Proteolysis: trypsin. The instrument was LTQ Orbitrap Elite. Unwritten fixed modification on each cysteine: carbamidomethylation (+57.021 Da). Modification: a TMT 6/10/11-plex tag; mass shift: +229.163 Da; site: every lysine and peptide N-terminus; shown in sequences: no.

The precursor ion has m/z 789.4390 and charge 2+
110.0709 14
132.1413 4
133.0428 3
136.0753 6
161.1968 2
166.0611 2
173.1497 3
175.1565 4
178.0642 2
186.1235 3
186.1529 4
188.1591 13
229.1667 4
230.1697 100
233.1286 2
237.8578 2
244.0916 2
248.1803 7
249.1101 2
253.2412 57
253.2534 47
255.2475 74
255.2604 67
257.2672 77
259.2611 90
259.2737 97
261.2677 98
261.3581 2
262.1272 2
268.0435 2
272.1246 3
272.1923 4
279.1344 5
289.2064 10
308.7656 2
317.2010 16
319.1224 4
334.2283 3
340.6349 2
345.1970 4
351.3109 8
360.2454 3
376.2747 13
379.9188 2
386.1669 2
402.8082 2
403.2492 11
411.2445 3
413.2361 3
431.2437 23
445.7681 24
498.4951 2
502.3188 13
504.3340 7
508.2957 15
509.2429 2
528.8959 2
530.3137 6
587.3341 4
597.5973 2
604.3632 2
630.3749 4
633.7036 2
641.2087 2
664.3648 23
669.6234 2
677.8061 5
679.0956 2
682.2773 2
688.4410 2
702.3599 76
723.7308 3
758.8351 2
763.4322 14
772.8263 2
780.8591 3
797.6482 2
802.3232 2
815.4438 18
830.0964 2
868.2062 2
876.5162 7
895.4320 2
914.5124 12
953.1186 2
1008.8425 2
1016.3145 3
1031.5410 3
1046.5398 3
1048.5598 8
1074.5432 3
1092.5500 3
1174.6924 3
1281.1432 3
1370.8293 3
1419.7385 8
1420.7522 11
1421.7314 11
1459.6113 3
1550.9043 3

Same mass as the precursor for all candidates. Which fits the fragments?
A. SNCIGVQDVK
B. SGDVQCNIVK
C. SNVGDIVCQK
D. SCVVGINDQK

C; SNVGDIVCQK.

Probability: 99%
Annotation: 133.04 is C(cam) immonium; 230.17 is tag ion; 272.12 is int. VGD; 289.21 is a1; 317.20 is b1; 376.27 is y1; 386.17 is int. NVGD; 403.25 is a2; 413.24 is b2-H2O; 431.24 is b2; 502.32 is a3; 504.33 is y2; 530.31 is b3; 587.33 is b4; 664.36 is y3; 702.36 is b5; 763.43 is y4; 815.44 is b6; 876.52 is y5; 914.51 is b7; 1031.54 is y7-NH3; 1048.56 is y7; 1074.54 is b8